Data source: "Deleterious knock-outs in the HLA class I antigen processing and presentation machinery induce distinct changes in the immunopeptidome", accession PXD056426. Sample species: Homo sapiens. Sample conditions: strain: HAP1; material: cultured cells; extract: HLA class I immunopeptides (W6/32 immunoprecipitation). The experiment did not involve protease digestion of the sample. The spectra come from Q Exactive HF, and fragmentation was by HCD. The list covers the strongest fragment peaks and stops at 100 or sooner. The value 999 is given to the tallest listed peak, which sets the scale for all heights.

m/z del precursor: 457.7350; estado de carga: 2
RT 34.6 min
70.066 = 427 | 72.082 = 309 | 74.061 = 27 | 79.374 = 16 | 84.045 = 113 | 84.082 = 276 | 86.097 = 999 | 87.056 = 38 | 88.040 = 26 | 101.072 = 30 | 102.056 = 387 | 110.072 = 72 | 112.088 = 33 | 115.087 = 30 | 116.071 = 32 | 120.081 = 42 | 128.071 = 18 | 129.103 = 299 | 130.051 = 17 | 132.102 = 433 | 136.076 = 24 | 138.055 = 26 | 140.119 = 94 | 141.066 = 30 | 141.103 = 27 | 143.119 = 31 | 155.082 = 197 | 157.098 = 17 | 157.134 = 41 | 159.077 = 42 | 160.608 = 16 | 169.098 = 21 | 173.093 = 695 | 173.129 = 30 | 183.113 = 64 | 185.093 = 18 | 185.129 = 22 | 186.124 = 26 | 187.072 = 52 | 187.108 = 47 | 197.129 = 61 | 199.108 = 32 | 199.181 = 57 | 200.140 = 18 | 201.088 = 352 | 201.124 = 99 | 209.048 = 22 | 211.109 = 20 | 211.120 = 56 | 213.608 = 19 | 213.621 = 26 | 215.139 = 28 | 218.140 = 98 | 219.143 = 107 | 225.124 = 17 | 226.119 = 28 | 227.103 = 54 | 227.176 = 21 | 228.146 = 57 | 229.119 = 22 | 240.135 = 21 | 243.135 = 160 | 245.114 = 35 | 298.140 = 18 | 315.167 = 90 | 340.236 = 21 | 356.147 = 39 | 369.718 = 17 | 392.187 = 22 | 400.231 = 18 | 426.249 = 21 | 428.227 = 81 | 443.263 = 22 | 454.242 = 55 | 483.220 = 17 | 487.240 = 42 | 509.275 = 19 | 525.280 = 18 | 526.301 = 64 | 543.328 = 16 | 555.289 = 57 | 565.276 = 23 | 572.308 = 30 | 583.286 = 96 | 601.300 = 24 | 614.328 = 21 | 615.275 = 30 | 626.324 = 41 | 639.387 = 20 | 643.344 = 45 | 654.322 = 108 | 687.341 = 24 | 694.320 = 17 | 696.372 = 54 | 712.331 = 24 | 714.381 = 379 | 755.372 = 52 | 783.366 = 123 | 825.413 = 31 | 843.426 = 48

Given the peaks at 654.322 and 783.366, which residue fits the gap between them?
Taking the difference yields 129.044, in agreement with glutamate (E), residue mass 129.043.

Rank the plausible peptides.
AEARPEEL - 99%

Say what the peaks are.
immonium P 70.066; immonium E-H2O 84.045; immonium L/I 86.097; immonium E 102.056; immonium R-NH3 112.088; y_1 132.102; a_2 173.093; int(PE-CO) 199.108; b_2 201.088; int(PE) 227.103; int(AR) 228.146; y_2-H2O 243.135; int(PEE) 356.147; b_7++ 392.187; a_4 400.231; b_4 428.227; int(EARP) 454.242; y_4 487.240; b_5 525.280; a_6 626.324; y_5 643.344; b_6 654.322; y_6-H2O 696.372; y_6 714.381; a_7 755.372; b_7 783.366; y_7-H2O 825.413; y_7 843.426

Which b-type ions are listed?
b2, b4, b5, b6 and b7.

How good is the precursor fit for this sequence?
Referenced to the computed m/z of 457.7325, the error is +5.4 ppm.